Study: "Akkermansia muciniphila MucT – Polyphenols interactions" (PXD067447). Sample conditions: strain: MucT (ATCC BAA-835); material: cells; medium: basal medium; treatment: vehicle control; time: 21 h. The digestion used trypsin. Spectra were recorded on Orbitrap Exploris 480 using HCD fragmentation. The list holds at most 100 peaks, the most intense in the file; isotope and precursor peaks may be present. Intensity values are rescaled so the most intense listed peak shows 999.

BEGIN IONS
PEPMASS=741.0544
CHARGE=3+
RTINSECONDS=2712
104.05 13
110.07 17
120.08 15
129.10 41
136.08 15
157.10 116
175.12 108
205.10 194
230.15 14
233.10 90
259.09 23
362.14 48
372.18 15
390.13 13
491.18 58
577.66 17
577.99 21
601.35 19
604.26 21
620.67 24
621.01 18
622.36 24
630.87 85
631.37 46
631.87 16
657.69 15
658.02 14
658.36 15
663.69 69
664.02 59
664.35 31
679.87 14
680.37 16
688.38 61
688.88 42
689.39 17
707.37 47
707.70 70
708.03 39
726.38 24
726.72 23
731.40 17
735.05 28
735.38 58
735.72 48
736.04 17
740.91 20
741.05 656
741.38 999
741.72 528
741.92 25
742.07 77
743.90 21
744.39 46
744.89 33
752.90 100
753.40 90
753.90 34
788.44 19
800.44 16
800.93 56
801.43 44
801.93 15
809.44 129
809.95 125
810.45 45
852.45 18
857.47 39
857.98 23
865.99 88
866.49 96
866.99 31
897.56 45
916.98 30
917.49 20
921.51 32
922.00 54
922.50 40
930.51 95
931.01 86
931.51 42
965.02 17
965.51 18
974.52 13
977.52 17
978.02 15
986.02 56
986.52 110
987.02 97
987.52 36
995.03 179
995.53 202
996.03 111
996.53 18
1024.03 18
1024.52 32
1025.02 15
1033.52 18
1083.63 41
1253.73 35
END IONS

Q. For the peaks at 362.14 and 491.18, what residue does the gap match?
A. Between the peaks lies a gap of 129.04, matching glutamate (E), for which the residue mass is 129.04.

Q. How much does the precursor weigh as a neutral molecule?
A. Computed: 2220.141 Da. Method: (m/z − 1.00728) × 3.

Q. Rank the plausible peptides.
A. TMEELLEDYNRLIAQARR
Assignment confidence: 99%

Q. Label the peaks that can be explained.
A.
  104.05 imm M
  136.08 imm Y
  175.12 y1
  205.10 a2
  233.10 b2
  259.09 internal EE
  362.14 b3
  372.18 internal EEL
  390.13 internal MEE
  491.18 b4
  601.35 y5
  604.26 b5
  620.67 y15 3+
  621.01 y15 3+ isotope
  622.36 y10-NH3 2+
  630.87 y10 2+
  631.37 y10 2+ isotope
  631.87 y10 2+ 2nd isotope
  663.69 y16 3+
  664.02 y16 3+ isotope
  664.35 y16 3+ 2nd isotope
  679.87 y11-NH3 2+
  680.37 y11-NH3 2+ isotope
  688.38 y11 2+
  688.88 y11 2+ isotope
  689.39 y11 2+ 2nd isotope
  707.37 y17 3+
  707.70 y17 3+ isotope
  708.03 y17 3+ 2nd isotope
  735.05 precursor-H2O 3+
  735.38 precursor-NH3 3+
  735.72 precursor-NH3 3+ isotope
  741.05 precursor 3+
  741.38 precursor 3+ isotope
  741.72 precursor 3+ 2nd isotope
  743.90 y12-H2O 2+
  744.39 y12-NH3 2+
  744.89 y12-NH3 2+ isotope
  752.90 y12 2+
  753.40 y12 2+ isotope
  753.90 y12 2+ 2nd isotope
  800.44 y13-H2O 2+
  800.93 y13-NH3 2+
  801.43 y13-NH3 2+ isotope
  801.93 y13-NH3 2+ 2nd isotope
  809.44 y13 2+
  809.95 y13 2+ isotope
  810.45 y13 2+ 2nd isotope
  857.47 y14-NH3 2+
  857.98 y14-NH3 2+ isotope
  865.99 y14 2+
  866.49 y14 2+ isotope
  866.99 y14 2+ 2nd isotope
  921.51 y15-H2O 2+
  922.00 y15-NH3 2+
  922.50 y15-NH3 2+ isotope
  930.51 y15 2+
  931.01 y15 2+ isotope
  931.51 y15 2+ 2nd isotope
  986.02 y16-H2O 2+
  986.52 y16-NH3 2+
  987.02 y16-NH3 2+ isotope
  987.52 y16-NH3 2+ 2nd isotope
  995.03 y16 2+
  995.53 y16 2+ isotope
  996.03 y16 2+ 2nd isotope
  996.53 y16 2+ 3rd isotope
  1024.03 b17 2+